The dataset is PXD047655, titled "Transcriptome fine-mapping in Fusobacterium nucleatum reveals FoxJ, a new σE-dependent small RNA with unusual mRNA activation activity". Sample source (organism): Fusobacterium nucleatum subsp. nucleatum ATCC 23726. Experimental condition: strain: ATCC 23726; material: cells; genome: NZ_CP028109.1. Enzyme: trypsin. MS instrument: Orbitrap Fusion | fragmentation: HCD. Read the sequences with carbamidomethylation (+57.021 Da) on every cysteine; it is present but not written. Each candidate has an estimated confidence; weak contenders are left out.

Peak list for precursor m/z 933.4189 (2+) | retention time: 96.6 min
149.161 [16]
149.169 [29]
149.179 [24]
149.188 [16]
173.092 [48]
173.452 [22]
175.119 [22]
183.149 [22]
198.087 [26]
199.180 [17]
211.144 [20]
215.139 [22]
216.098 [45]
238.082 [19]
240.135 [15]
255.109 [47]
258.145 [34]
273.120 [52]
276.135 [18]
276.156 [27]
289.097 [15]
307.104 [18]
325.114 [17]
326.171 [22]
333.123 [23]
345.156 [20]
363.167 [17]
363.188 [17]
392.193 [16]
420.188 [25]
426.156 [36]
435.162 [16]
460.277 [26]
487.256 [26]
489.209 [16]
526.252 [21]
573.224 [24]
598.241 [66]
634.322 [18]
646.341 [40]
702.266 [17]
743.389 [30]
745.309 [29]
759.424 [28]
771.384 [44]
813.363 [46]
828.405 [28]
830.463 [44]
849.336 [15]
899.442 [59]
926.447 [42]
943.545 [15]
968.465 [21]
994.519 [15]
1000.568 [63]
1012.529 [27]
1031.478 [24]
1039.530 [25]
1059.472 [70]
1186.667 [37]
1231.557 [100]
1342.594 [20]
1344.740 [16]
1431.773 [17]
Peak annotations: y2 +PG at 173.092; y3 +C at 333.123; y6 +HGA at 598.241; y7 +F at 745.309; y11 at 1231.557; b3 +GSQ at 273.120; b4 +F at 420.188; y12-NH3 at 1342.594; b3-H2O at 255.109; b5-H2O at 489.209; a4 at 392.193; internal GAC at 289.097; internal SQF-H2O at 345.156; internal SQF at 363.167; internal HGAC at 426.156; internal PLFE at 487.256; internal PLFEF at 634.322; internal PLFEFH at 771.384
Putative IDs:
  GSQFSQPLFEFHGACPG (90%)
Modifications: only the fixed ones
Chemical formula: C84H116N22O25S
Calculated monoisotopic mass: 1864.8203 Da
Share of listed intensity explained: 33%
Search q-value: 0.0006
Measured neutral mass: 1864.823 Da
Order not fixed by the main ion series: G1-Q3, S5-Q6, P7-E10, H12-A14, P16-G17